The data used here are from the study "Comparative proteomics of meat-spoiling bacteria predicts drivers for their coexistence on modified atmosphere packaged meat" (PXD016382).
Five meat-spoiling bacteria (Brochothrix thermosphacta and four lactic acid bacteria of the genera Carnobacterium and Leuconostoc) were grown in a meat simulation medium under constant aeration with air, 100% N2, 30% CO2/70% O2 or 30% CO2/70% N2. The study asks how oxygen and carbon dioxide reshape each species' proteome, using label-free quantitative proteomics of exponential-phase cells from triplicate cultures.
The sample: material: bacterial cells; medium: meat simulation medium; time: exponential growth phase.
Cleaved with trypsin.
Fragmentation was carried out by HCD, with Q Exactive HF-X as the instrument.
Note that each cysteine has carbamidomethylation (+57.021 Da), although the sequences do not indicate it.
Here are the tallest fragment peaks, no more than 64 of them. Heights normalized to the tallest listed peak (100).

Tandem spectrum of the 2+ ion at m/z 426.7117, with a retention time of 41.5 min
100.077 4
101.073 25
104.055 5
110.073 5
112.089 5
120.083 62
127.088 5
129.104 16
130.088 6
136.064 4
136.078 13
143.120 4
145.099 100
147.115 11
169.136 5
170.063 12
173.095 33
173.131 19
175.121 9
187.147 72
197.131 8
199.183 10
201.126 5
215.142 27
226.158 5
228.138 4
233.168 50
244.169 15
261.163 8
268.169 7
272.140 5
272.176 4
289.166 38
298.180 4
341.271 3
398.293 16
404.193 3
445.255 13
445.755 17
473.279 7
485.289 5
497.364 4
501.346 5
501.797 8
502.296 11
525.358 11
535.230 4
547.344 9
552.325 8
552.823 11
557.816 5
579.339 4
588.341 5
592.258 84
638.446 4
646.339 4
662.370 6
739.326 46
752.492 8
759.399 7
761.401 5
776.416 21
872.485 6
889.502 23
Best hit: IFGMDNR, probability 99%
Modifications: none
Intensity explained: 32%
Precursor neutral mass: 851.409 Da
Order not fixed by the main ion series: G3-M4
Peak labels: 104.055: imm M; 112.089: imm R-NH3; 120.083: imm F; 175.121: y1; 233.168: a2; 261.163: b2; 272.140: y2-NH3; 289.166: y2; 404.193: y3; 592.258: y5; 739.326: y6
Another precursor seems to contribute: TATLLNDRFPK (3+, m/z 425.91): 147.115: y1; 173.095: b2; 244.169: y2; 547.344: y4; 662.370: y5; 776.416: y6; 889.502: y7